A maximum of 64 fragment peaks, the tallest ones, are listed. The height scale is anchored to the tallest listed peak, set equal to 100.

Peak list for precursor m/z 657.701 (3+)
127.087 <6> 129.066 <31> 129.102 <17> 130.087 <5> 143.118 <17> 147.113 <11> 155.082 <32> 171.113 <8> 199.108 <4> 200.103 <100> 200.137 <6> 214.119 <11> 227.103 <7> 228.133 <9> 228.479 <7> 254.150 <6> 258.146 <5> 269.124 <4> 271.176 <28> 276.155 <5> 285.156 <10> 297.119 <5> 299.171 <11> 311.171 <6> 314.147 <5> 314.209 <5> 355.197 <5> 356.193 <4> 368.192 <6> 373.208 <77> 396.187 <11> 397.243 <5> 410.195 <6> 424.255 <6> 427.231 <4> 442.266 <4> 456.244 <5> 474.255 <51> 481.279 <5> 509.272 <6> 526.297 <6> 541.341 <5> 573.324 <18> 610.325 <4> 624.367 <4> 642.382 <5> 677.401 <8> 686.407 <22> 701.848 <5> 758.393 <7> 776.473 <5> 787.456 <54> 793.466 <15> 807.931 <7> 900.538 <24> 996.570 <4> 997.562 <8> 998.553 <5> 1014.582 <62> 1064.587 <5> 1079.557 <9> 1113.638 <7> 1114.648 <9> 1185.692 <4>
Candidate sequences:
1) LNRLPAAGVGDMVMATVKK (probable, 90%)
Modifications: none
Chemical formula: C85H151N25O24S2
Calculated mass: 1970.0805 Da
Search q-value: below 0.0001
From protein: Large ribosomal subunit protein uL14 (RPL23, P62829)
Protein positions: 49-67
Neutral mass: 1970.081 Da
Residues the ladder does not order: L1-N2, R3-G8, G10-D11, M14-K18
Peak annotations: y1-18 (129.102), y1-17 (130.087), y1 (147.113), a2 (200.137), b2 (228.133), b8^2 (397.243), y6 (677.401), y7 (776.473), b8 (793.466), b11 (1064.587), y10 (1079.557)
Likely also present: GAAVNLTLVTPEK/2 at m/z 656.88, with b2 (129.066), b3 (200.103), y2 (276.155), b4 (299.171), y3 (373.208), y4 (474.255), b6 (526.297), y5 (573.324), y6 (686.407), y7 (787.456), y8 (900.538), y9 (1014.582)

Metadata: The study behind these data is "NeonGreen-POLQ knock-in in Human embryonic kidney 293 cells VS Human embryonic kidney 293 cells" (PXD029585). The sample is from Homo sapiens. Pull-down of endogenously NeonGreen-tagged DNA polymerase theta (Polθ) from nuclear extracts of HEK-293T knock-in cells to identify its binding partners, compared with the same beads incubated in extracts of untagged parental HEK cells. The study addresses how Polθ repairs DNA double-strand breaks in mitosis and interacts with homologous recombination proteins; three independent experiments were analysed. Sample conditions: strain: HEK-293T; material: nuclear extract; extract: mNeonGreen-Trap immunoprecipitation. The digesting enzyme was trypsin. The peptide ions were fragmented by HCD; the mass spectrometer was Orbitrap Exploris 480.